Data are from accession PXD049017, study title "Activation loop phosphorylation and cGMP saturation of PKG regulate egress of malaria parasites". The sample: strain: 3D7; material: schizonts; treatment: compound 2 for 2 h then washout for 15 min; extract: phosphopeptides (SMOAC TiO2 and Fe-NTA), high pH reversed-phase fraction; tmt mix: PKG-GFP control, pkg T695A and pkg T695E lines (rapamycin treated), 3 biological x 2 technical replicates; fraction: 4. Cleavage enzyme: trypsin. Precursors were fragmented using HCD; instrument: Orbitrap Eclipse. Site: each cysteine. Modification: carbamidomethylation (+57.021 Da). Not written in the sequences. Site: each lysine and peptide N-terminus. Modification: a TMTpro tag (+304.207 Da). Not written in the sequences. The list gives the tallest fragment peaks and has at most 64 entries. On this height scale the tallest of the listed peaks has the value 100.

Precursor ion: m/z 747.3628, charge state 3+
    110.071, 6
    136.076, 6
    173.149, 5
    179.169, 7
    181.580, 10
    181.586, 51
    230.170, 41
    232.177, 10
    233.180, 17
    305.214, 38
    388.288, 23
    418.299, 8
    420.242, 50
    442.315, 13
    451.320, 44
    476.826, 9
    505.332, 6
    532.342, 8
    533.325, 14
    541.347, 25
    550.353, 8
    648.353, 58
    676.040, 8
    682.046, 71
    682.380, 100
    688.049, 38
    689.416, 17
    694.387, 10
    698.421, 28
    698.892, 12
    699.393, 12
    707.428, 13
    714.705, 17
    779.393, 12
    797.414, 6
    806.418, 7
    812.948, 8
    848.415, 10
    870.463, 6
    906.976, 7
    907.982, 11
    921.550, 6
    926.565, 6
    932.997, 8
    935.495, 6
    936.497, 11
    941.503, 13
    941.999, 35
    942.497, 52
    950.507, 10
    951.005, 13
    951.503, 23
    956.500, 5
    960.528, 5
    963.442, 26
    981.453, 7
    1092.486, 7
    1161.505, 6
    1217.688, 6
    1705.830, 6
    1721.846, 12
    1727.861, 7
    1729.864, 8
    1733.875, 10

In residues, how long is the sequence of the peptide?
It contains 10 residues.

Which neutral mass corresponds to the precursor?
The neutral mass is 2239.067 Da, from (m/z − 1.00728) × 3.

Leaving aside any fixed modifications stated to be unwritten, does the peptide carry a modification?
Yes. What should be reported: phosphorylation on S5 and phosphorylation on S8.

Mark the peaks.
451.320: y1 +K, 442.315: y2++ +K, 420.242: b1 +D, 533.325: b2 +I, 648.353: b3 +D, 779.393: b4 +M, 476.826: y3-H3PO4++, 541.347: y4-H3PO4++, 848.415: b5-H3PO4, 963.442: b6-H3PO4, 1092.486: b7-H3PO4, 505.332: a2, 714.705: precursor-H3PO4+++, 305.214: intact tag

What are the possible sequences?
1) DIDMS[+79.9663]DES[+79.9663]KK - 99%

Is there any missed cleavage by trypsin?
Cleavage did not occur after K9; the total is 1.

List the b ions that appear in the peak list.
b1, b2, b3 and b4.